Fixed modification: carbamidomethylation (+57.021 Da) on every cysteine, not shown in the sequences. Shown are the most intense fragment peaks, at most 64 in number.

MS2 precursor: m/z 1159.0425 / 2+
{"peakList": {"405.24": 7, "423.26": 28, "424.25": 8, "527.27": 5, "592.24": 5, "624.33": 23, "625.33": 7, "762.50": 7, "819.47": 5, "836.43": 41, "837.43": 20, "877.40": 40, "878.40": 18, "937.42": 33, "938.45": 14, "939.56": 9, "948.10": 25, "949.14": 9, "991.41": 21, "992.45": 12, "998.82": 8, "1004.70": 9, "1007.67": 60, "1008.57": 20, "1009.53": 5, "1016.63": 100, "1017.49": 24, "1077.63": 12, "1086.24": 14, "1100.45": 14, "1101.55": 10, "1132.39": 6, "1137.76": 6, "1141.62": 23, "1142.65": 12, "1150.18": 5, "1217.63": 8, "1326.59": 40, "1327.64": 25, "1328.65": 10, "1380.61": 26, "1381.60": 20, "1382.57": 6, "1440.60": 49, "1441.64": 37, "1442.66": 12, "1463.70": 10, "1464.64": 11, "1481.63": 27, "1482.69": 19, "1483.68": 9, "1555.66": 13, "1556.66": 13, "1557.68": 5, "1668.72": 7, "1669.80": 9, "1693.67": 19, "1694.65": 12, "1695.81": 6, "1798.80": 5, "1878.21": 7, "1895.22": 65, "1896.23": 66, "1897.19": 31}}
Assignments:
423.26 → y3 or b3
624.33 → y5
625.33 → y5 isotope
762.50 → b6
819.47 → y7-NH3
836.43 → y7
837.43 → y7 isotope
877.40 → b7
878.40 → b7 isotope
937.42 → y8
938.45 → y8 isotope
948.10 → y16^2 or b16^2
991.41 → b8
992.45 → b8 isotope
1004.70 → b17^2
1007.67 → y17-H2O^2
1016.63 → y17^2
1086.24 → b18^2
1100.45 → y9
1101.55 → y9 isotope
1150.18 → p-H2O^2
1217.63 → b10
1326.59 → y11
1327.64 → y11 isotope
1380.61 → b11
1381.60 → b11 isotope
1440.60 → y12
1441.64 → y12 isotope
1463.70 → b12-H2O
1464.64 → b12-NH3
1481.63 → b12
1482.69 → b12 isotope
1555.66 → y13
1556.66 → y13 isotope
1668.72 → y14
1693.67 → b14
1694.65 → b14 isotope
Rank 1: WVHPEIDNPEYTPDSNLYK [99%]
PTMs: none | Monoisotopic mass: 2316.0699 Da | Cleavages seen: 11 of 18 | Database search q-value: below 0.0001 | Neutral mass: 2316.070 Da | Residues whose order the peaks leave open: W1-V2, H3-E5, P9-E10, P13-D14, S15-L17

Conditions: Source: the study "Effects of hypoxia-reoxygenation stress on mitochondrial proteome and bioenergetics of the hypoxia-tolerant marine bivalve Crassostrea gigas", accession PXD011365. Sample origin: Magallana gigas. Recorded for this sample: material: gill mitochondria; extract: phosphoprotein-enriched mitochondrial proteins. Proteins were subjected to digestion with trypsin. Fragment masses are of low resolution, good to about 0.5 m/z.